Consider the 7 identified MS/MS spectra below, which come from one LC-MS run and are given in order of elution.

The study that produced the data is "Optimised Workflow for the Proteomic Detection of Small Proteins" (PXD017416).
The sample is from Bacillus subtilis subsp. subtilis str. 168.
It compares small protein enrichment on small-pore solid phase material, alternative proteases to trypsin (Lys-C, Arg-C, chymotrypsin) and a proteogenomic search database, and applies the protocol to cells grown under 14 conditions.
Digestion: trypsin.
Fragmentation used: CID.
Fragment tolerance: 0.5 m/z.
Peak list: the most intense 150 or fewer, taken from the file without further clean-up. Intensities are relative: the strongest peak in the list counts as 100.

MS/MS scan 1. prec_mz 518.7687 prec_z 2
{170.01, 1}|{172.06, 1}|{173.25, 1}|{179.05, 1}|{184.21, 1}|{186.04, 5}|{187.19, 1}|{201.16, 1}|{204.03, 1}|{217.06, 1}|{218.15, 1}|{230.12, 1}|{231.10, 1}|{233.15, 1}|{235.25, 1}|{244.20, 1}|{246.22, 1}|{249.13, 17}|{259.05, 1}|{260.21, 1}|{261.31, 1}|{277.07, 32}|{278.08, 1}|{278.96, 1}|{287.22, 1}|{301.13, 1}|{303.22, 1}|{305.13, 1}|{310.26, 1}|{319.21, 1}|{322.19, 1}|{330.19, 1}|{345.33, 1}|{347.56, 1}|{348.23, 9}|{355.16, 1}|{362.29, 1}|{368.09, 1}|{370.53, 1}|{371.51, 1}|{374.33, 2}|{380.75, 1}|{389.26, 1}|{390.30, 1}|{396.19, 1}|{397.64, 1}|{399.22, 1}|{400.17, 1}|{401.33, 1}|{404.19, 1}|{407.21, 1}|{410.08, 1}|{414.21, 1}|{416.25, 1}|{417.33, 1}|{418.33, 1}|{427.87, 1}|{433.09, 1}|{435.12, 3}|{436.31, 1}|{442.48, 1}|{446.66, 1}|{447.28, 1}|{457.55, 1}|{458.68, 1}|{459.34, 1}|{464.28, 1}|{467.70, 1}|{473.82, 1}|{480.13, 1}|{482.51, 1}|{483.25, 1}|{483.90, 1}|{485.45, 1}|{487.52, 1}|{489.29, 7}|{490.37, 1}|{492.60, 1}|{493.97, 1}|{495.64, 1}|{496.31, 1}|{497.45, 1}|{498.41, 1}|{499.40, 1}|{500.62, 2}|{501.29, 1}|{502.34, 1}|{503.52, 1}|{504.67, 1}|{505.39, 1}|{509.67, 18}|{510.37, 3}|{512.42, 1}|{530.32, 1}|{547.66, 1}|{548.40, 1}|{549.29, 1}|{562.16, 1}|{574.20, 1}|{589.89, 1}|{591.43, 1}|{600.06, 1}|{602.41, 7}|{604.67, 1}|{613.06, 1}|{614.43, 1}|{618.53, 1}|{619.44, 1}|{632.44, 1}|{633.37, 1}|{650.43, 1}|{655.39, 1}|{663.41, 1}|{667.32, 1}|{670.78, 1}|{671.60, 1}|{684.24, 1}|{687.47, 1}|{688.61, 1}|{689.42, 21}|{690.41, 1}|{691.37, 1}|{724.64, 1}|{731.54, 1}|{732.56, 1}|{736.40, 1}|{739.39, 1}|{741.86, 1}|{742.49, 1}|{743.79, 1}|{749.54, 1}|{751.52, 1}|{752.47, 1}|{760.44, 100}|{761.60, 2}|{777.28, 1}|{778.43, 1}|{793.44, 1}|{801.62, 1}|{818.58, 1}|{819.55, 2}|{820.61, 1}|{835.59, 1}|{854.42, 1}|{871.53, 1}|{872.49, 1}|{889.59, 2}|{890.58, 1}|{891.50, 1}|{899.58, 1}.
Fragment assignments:
ion	m/z
y3	374.33
y4	489.29
y5	602.41
y6	689.42
y7	760.44
y8	889.59
b2	277.07
b3	348.23
b4	435.12
a2	249.13
p-H2O^2	509.67
b4 iso1	436.31
y4 iso1	490.37
y6 iso1	690.41
y7 iso1	761.60
y8 iso1	890.58
Candidates:
1. FEASIDNLK | 99%

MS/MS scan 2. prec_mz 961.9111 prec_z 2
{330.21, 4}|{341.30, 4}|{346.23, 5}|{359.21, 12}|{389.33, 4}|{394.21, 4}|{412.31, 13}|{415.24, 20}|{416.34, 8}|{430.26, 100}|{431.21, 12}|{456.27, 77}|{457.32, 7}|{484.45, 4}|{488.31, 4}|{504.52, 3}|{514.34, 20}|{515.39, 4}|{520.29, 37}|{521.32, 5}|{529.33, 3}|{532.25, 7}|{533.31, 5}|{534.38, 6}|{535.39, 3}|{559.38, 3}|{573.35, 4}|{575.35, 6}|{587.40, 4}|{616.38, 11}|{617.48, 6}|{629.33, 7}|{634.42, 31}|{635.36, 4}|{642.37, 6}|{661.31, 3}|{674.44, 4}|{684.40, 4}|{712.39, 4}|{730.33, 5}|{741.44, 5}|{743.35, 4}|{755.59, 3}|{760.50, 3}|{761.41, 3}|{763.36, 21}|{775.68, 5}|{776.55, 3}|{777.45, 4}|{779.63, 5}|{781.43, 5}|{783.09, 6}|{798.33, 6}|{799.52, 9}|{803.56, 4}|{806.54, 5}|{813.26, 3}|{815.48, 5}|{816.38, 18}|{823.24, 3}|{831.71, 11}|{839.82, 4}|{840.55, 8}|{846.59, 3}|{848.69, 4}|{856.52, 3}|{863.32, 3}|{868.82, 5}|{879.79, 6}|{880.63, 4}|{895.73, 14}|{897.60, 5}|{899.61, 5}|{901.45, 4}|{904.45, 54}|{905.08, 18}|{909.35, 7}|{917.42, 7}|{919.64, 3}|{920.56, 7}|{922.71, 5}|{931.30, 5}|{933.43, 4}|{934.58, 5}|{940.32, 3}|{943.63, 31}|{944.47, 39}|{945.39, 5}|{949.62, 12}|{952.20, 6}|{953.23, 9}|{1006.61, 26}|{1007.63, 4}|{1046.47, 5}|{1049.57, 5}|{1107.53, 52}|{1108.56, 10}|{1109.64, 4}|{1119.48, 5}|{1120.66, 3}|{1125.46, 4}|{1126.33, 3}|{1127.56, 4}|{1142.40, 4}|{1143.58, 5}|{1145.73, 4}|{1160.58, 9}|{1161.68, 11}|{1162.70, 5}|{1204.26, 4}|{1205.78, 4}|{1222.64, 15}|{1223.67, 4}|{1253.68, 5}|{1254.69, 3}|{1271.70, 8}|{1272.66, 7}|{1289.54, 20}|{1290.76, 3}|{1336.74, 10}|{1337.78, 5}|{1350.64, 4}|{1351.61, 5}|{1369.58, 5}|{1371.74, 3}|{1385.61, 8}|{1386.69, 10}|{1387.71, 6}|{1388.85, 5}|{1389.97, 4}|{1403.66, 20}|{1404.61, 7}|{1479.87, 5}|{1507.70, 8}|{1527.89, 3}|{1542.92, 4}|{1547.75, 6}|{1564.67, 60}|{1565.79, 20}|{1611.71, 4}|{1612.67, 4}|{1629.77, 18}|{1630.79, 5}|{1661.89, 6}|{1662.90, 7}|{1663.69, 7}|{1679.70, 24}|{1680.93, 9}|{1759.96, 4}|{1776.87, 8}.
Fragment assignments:
ion	m/z
y4	520.29
y5	634.42
y6	763.36
y7	949.62
y8	1006.61
y9	1107.53
y10	1222.64
y11	1336.74
y13	1507.70
y14	1564.67
y15	1679.70
y15^2	840.55
y16^2	904.45
b3	359.21
b6	587.40
b8	816.38
b9	917.42
b11	1160.58
b12	1289.54
b13	1403.66
b15	1629.77
b16	1776.87
y5-H2O	616.38
b5-NH3	456.27
b7-NH3	684.40
b8-H2O	798.33
b13-H2O	1385.61
b15-H2O	1611.71
a6	559.38
p-H2O^2	953.23
b5-NH3 iso1	457.32
y4 iso1	521.32
y5 iso1	635.36
y8 iso1	1007.63
y9 iso1	1108.56
y10 iso1	1223.67
y11 iso1	1337.78
b13 iso1	1404.61
y14 iso1	1565.79
b15 iso1	1630.79
Candidates:
1. DKDGGNNDTGWENPEFK | 99%

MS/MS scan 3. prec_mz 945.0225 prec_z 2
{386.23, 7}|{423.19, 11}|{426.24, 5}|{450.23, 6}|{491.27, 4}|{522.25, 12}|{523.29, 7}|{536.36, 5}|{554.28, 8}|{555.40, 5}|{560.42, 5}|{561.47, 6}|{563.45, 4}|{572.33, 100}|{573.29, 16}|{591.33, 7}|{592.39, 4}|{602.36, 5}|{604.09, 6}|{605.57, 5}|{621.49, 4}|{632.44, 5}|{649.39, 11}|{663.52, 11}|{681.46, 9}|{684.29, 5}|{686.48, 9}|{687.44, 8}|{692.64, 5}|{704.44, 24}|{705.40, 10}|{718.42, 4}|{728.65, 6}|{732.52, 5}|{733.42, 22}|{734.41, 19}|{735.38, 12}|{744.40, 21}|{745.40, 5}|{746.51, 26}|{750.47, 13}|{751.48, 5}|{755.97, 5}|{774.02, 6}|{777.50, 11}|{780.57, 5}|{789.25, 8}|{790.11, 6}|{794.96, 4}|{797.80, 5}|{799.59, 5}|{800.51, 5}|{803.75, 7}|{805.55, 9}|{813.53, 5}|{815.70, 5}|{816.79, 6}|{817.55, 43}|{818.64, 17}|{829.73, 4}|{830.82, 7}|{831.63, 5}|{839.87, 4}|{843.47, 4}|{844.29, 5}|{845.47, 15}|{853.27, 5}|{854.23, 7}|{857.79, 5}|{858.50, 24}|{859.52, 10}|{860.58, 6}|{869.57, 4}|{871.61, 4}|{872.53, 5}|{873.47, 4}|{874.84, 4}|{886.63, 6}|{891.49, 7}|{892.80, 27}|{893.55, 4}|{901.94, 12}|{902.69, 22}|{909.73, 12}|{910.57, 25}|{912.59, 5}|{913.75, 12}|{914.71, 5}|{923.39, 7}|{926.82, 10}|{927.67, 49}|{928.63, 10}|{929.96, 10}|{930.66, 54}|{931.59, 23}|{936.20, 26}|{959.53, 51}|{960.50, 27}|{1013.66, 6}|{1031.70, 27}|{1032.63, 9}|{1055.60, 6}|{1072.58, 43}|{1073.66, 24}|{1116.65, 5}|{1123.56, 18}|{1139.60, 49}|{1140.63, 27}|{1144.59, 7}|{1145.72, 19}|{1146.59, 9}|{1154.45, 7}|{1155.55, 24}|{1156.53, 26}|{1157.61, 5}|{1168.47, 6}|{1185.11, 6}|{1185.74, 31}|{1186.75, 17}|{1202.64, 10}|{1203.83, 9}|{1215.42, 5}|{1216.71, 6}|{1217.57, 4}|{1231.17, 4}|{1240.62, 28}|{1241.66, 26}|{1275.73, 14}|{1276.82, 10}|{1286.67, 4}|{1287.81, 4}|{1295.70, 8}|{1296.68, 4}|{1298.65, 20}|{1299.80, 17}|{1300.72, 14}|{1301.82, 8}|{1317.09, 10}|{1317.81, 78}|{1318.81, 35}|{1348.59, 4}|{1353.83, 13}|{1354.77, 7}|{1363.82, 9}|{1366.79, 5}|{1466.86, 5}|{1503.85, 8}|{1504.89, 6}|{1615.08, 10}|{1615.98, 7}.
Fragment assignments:
ion	m/z
y5	572.33
y7	744.40
y8	858.50
y9	959.53
y10	1072.58
y11	1185.74
y12	1298.65
b5	591.33
b6	704.44
b7	817.55
b8	930.66
b9	1031.70
b10	1145.72
b11	1202.64
b12	1317.81
b15	1615.08
y10-NH3	1055.60
b6-H2O	686.48
b7-H2O	799.59
b8-H2O	912.59
b9-H2O	1013.66
a4	450.23
a5	563.45
y6 or b6-NH3	687.44
p-H2O^2	936.20
b6 iso1	705.40
y7 iso1	745.40
b7 iso1	818.64
y8 iso1	859.52
b8 iso1	931.59
y9 iso1	960.50
b9 iso1	1032.63
y10 iso1	1073.66
b10 iso1	1146.59
y11 iso1	1186.75
b11 iso1	1203.83
b12 iso1	1318.81
b15 iso1	1615.98
Candidates:
1. GKYELLLLTNGDPSLQK | 99%

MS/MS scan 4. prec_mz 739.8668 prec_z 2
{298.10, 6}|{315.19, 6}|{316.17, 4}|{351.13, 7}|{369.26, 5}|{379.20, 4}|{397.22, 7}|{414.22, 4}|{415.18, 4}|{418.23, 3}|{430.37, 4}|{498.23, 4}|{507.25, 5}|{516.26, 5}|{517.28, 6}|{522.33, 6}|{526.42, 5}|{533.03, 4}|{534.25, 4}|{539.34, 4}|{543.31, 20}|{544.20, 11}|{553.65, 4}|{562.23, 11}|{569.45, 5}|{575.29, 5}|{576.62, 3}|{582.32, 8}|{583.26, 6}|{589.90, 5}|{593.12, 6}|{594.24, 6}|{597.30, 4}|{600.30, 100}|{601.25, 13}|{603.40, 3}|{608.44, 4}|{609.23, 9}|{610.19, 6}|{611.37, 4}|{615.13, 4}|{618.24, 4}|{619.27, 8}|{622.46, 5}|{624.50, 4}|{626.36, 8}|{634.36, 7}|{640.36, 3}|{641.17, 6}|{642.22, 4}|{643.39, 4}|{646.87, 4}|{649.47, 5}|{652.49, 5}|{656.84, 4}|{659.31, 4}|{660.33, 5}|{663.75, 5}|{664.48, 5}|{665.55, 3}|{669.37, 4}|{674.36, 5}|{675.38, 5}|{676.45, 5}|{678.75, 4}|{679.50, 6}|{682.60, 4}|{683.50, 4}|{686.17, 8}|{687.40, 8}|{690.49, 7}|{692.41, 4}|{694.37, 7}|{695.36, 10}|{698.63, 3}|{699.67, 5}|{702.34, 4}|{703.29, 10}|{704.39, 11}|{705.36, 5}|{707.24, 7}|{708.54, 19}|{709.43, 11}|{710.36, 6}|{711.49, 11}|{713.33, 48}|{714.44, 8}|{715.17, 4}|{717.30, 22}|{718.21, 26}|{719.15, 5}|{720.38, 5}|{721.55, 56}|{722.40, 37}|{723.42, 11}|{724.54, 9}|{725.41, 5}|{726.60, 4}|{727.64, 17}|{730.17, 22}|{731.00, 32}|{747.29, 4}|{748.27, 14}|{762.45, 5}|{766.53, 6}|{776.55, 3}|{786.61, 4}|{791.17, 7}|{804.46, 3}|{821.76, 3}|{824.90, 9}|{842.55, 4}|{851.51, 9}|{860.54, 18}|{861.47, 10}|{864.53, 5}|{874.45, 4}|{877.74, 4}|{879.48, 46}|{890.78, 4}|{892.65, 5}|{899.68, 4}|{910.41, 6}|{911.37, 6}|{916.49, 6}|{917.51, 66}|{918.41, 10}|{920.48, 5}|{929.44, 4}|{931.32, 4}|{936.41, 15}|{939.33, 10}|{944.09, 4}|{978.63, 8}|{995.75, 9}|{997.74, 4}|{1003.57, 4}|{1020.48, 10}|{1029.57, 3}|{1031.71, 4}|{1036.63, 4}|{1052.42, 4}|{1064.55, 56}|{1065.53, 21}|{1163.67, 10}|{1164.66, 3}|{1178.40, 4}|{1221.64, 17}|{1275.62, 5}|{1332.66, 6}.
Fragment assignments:
ion	m/z
y6	543.31
y7	600.30
y8	713.33
y9	860.54
y10	917.51
y11	1064.55
y12	1163.67
b4	415.18
b5	562.23
b6	619.27
b8	879.48
b9	936.41
y4-NH3	315.19
y8-H2O	695.36
b3-H2O	298.10
b4-H2O	397.22
b7-H2O	748.27
y12^2 or y7-H2O	582.32
p-H2O^2	731.00
y8 iso1	714.44
y9 iso1	861.47
y11 iso1	1065.53
y12 iso1	1164.66
Candidates:
1. EGEVFGFLGPNGAGK | 99%

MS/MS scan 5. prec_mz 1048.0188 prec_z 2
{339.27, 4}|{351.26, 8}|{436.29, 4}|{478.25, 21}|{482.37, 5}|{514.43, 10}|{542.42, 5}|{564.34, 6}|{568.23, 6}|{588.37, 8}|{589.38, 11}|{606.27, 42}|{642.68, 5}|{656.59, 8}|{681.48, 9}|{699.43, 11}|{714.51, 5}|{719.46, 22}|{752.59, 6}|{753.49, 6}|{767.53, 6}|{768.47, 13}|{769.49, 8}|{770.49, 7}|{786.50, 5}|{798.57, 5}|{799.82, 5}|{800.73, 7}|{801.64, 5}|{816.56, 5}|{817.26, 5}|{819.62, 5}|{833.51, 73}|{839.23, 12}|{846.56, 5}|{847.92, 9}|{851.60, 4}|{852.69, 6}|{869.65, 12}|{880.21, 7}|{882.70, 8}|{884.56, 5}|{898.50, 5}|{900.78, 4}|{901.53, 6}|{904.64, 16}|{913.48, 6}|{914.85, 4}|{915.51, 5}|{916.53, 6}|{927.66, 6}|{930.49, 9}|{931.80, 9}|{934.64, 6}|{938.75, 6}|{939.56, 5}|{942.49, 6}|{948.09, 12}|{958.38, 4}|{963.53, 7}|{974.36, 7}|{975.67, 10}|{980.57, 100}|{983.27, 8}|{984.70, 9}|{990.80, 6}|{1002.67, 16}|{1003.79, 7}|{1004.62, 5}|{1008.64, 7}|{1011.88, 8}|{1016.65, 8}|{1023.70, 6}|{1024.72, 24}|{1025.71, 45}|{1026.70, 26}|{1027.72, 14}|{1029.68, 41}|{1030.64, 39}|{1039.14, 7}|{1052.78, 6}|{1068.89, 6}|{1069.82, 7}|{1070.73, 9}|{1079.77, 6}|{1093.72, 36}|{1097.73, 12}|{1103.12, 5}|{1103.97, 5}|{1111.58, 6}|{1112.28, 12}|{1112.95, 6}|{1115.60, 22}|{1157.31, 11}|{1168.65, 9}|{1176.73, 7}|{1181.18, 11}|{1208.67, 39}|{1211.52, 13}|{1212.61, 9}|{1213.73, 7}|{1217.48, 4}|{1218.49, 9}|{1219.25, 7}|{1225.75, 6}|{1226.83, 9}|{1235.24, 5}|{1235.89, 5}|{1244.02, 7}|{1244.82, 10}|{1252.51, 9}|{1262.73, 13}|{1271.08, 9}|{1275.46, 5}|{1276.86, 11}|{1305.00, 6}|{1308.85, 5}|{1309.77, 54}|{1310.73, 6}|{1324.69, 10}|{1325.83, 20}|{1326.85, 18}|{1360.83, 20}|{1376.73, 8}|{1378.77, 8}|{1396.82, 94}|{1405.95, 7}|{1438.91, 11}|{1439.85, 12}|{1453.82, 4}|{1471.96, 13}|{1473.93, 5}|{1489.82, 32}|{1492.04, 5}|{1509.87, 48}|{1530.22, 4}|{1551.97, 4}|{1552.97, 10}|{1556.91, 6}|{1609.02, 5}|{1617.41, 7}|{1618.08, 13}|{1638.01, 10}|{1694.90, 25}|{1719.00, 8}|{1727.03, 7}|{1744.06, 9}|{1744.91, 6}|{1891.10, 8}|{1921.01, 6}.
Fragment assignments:
ion	m/z
y4	478.25
y5	606.27
y6	719.46
y7	833.51
y8	980.57
y9	1093.72
y10	1208.67
y11	1309.77
y12	1396.82
y13	1509.87
y14	1638.01
y15	1694.90
y15^2	847.92
y16^2	904.64
y17^2	948.09
b7	699.43
b8	786.50
b10	1002.67
b11	1115.60
b12	1262.73
b13	1376.73
b14	1489.82
b16	1719.00
b18	1921.01
y5-H2O	588.37
y5-NH3	589.38
y7-NH3	816.56
y8-NH3	963.53
y12-H2O	1378.77
b7-H2O	681.48
b8-H2O	768.47
b11-H2O	1097.73
p-H2O^2	1039.14
b10 iso1	1003.79
y11 iso1	1310.73
Candidates:
1. AESIGQLSTDIFNIQTSDR | 99%

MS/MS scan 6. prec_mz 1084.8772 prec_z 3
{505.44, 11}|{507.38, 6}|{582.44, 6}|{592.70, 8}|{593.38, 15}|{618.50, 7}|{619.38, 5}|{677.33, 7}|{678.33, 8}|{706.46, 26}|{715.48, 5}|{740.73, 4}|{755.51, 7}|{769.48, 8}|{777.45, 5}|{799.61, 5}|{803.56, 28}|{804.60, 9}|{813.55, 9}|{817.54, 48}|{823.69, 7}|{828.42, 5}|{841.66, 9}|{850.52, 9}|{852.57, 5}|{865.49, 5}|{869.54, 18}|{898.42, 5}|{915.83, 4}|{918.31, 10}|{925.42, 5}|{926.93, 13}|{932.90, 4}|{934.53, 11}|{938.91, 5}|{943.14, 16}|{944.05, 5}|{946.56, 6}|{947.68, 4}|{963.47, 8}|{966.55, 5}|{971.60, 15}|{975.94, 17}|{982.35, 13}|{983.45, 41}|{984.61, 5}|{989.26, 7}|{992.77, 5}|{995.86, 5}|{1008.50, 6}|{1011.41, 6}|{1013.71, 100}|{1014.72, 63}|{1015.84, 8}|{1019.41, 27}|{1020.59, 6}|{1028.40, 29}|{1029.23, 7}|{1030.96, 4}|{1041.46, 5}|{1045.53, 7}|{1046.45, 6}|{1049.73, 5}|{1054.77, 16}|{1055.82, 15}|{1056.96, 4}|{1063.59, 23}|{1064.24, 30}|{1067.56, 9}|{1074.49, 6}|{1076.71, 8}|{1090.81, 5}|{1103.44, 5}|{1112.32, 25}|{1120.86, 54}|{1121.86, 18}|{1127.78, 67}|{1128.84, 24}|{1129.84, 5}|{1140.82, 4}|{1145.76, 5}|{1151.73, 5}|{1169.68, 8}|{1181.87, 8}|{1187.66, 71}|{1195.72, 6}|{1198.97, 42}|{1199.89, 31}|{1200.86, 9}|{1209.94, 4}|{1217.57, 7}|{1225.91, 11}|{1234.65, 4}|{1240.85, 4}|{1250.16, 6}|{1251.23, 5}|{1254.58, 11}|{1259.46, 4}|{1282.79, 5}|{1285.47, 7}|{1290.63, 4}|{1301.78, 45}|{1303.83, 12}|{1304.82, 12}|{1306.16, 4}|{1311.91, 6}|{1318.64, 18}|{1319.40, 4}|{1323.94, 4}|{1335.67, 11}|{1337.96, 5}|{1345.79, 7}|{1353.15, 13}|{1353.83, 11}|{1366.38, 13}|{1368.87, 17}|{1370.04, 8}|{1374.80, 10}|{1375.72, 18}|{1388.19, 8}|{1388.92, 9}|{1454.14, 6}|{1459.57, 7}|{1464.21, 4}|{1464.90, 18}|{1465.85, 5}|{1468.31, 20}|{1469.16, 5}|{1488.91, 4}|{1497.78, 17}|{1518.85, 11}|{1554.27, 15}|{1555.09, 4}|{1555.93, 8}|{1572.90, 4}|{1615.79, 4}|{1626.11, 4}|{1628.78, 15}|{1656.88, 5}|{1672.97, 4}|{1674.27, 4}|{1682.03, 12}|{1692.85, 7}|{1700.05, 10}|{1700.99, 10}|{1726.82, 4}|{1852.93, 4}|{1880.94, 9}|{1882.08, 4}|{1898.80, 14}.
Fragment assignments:
ion	m/z
y4	505.44
y5	618.50
y7	803.56
y9	1013.71
y10	1127.78
y11	1198.97
y12	1311.91
y13	1368.87
y17^2	869.54
y18^2	926.93
y19^2	975.94
y20^2	1011.41
y23^2	1151.73
b6	755.51
b7	852.57
b10	1145.76
b12	1303.83
b15	1628.78
b16	1700.05
b16^2	850.52
b18^2	943.14
b19^2	971.60
b20^2	1028.40
b21^2	1063.59
b22^2	1120.86
b24^2	1225.91
b25^2	1254.58
b27^2	1374.80
y18-H2O^2	918.31
b14-H2O	1497.78
b16-H2O^2	841.66
y21^2 or b21-H2O^2	1054.77
y7 iso1	804.60
y9 iso1	1014.72
y10 iso1	1128.84
y11 iso1	1199.89
y13 iso1	1370.04
b16 iso1	1700.99
Candidates:
1. YPSMFEPVHGSAPDIAGQGLANPIGQIWTAK | 99%

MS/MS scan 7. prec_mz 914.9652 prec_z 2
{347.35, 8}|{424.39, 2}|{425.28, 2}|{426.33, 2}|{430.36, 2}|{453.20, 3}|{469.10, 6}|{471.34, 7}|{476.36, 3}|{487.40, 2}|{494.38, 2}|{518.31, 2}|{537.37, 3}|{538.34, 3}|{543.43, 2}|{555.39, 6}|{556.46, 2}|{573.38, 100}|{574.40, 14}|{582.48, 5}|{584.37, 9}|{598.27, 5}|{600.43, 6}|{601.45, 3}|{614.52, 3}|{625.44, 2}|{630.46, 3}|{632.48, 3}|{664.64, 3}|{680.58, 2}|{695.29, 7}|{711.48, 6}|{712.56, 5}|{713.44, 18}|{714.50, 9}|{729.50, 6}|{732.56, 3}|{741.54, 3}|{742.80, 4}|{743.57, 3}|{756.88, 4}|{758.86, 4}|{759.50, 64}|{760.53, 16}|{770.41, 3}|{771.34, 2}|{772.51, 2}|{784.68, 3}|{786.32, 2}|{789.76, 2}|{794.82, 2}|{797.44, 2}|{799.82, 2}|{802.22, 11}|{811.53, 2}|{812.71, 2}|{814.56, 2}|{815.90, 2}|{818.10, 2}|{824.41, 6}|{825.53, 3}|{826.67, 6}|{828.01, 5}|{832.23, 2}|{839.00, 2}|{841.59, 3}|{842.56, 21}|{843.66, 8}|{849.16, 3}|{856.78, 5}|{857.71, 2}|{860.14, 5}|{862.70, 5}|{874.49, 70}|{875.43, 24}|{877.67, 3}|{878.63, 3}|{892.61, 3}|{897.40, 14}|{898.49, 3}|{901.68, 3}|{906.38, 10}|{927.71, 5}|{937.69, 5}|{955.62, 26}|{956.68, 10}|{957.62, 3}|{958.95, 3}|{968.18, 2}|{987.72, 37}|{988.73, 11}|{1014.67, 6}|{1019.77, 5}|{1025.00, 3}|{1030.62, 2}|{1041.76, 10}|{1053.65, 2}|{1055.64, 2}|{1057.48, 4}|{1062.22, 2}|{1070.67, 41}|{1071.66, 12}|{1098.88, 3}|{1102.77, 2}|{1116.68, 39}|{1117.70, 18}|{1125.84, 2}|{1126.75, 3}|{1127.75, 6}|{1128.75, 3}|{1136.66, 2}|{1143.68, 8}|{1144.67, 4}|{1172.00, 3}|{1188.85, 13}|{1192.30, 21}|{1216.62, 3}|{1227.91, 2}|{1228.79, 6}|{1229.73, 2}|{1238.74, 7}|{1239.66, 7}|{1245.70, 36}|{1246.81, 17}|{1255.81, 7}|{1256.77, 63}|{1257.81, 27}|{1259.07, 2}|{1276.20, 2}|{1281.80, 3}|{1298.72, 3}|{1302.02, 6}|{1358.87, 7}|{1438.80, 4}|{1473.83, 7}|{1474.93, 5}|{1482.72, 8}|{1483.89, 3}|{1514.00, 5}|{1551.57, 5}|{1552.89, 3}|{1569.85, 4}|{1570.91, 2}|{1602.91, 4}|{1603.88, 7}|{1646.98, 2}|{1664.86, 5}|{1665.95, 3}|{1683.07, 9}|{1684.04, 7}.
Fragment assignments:
ion	m/z
y3	347.35
y4	476.36
y5	573.38
y6	759.50
y7	874.49
y8	987.72
y9	1116.68
y10	1245.70
y11	1358.87
y12	1473.83
y13	1602.91
y13^2	802.22
b4	471.34
b5	584.37
b6	713.44
b7	842.56
b8	955.62
b9	1070.67
b10	1256.77
b12	1482.72
b13	1569.85
b14	1683.07
y5-H2O	555.39
y6-H2O	741.54
b8-H2O	937.69
b10-H2O	1238.74
p-H2O^2	906.38
y5 iso1	574.40
b6 iso1	714.50
y6 iso1	760.53
b7 iso1	843.66
y7 iso1	875.43
b8 iso1	956.68
y8 iso1	988.73
b9 iso1	1071.66
y9 iso1	1117.70
y10 iso1	1246.81
b10 iso1	1257.81
y12 iso1	1474.93
b12 iso1	1483.89
b13 iso1	1570.91
b14 iso1	1684.04
Candidates:
1. LLEDLEELDWPESIK | 99%